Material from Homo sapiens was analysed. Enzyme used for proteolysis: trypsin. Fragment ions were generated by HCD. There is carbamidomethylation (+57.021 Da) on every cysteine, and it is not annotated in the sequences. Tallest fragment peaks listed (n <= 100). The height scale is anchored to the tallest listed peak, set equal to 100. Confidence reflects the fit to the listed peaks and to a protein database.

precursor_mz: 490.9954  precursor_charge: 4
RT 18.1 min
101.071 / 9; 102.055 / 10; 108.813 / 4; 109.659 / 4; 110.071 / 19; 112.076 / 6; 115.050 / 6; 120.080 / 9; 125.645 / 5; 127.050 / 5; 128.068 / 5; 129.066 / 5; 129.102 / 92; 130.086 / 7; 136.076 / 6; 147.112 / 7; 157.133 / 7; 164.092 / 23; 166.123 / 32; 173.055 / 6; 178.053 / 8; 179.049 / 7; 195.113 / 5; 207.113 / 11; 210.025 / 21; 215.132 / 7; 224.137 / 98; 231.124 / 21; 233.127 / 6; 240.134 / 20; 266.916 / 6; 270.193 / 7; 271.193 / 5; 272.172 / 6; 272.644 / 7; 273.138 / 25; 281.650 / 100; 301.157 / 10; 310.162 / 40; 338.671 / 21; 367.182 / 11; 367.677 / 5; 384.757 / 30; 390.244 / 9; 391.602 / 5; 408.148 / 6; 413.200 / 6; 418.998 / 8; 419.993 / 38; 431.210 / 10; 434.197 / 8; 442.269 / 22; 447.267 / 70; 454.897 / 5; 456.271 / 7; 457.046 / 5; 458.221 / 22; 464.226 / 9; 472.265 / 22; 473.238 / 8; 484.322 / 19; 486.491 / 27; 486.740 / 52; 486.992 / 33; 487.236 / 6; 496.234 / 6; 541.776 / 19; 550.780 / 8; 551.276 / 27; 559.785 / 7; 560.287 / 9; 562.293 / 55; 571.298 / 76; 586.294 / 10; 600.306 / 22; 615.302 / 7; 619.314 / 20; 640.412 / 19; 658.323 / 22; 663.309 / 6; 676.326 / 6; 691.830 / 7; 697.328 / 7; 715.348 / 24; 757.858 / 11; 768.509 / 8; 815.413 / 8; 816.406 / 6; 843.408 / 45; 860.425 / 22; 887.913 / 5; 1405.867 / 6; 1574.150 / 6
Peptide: RLWDSGQKEAGGGGN[Deamidated]GSRK, probability 99%
Chemical formula: C80H129N29O29
Precursor mass error: +0.7 ppm
Share of listed intensity explained: 67%
Species: Homo sapiens
Observed mass: 1959.952 Da
Fragment annotation: imm Q (101.071); imm E (102.055); GG internal (115.050); AG internal (129.066); y1-H2O (129.102); y1-NH3 (130.086); y1 (147.112); GN[Deamidated] internal (173.055); y6+++ (207.113); y4-H2O++ (215.132); y4++ (224.137); b2 (270.193); y5-H2O++ (272.644); y5-NH3++ (273.138); y5++ (281.650); y6-H2O++ (301.157); y6++ (310.162); y7++ (338.671); y8++ (367.182); y3 (390.244); b7-H2O++ (413.200); y10++ (431.210); y4 (447.267); b3 (456.271); y15+++ (464.226); precursor-H2O++++ (486.491); precursor-NH3++++ (486.740); precursor-NH3++++ isotope (486.992); b9-H2O++ (541.776); b9++ (550.780); y12-NH3++ (551.276); y12++ (559.785); y12++ isotope (560.287); y5 (562.293); b4 (571.298); b10++ (586.294); y13-NH3++ (615.302); y6 (619.314); b5 (658.323); b13-NH3++ (663.309); y7 (676.326); b14-NH3++ (691.830); b6-H2O (697.328); b6 (715.348); b15++ (757.858); a7 (815.413); b7 (843.408)